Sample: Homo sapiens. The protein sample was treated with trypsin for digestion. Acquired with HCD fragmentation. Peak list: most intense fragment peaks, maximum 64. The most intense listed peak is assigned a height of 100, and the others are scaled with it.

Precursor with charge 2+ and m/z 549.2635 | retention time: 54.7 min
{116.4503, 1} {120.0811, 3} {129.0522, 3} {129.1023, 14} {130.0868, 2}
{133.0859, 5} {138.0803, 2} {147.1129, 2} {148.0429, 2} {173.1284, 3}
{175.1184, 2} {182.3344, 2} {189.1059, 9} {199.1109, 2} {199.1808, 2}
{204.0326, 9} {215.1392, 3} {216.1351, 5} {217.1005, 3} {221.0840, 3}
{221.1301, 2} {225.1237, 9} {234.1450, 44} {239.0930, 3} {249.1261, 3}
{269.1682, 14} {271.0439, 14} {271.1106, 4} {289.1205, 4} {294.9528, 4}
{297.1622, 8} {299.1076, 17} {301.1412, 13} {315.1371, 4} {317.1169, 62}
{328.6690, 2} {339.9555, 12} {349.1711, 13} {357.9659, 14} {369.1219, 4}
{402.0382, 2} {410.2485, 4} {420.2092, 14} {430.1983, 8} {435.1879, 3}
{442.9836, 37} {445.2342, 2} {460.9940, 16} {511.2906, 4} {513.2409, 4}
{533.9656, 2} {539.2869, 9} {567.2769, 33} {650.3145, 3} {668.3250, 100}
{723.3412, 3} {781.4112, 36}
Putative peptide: [Carbamyl]-C[Carbamidomethyl]LITFADSK
Match probability: 0.90
Also possible: none
Modified residues: carbamylation on the N-terminus and carbamidomethylation on C1; Precursor error: -9.0 ppm; Observed mass: 1096.512 Da
Peaks accounted for:
{116.4503, 1} [?] {120.0811, 3} [Imm-F] {129.0522, 3} [?] {129.1023, 14} [y1-H2O] {130.0868, 2} [y1-NH3]
{133.0859, 5} [?] {138.0803, 2} [?] {147.1129, 2} [y1] {148.0429, 2} [?] {173.1284, 3} [?]
{175.1184, 2} [?] {182.3344, 2} [?] {189.1059, 9} [?] {199.1109, 2} [?] {199.1808, 2} [?]
{204.0326, 9} [?] {215.1392, 3} [IT internal] {216.1351, 5} [y2-H2O] {217.1005, 3} [?] {221.0840, 3} [?]
{221.1301, 2} [?] {225.1237, 9} [?] {234.1450, 44} [y2] {239.0930, 3} [?] {249.1261, 3} [?]
{269.1682, 14} [?] {271.0439, 14} [?] {271.1106, 4} [?] {289.1205, 4} [?] {294.9528, 4} [?]
{297.1622, 8} [?] {299.1076, 17} [?] {301.1412, 13} [?] {315.1371, 4} [?] {317.1169, 62} [?]
{328.6690, 2} [?] {339.9555, 12} [?] {349.1711, 13} [y3] {357.9659, 14} [?] {369.1219, 4} [?]
{402.0382, 2} [?] {410.2485, 4} [?] {420.2092, 14} [y4] {430.1983, 8} [?] {435.1879, 3} [TFAD internal]
{442.9836, 37} [?] {445.2342, 2} [?] {460.9940, 16} [?] {511.2906, 4} [?] {513.2409, 4} [?]
{533.9656, 2} [?] {539.2869, 9} [?] {567.2769, 33} [y5] {650.3145, 3} [y6-H2O] {668.3250, 100} [y6]
{723.3412, 3} [?] {781.4112, 36} [y7]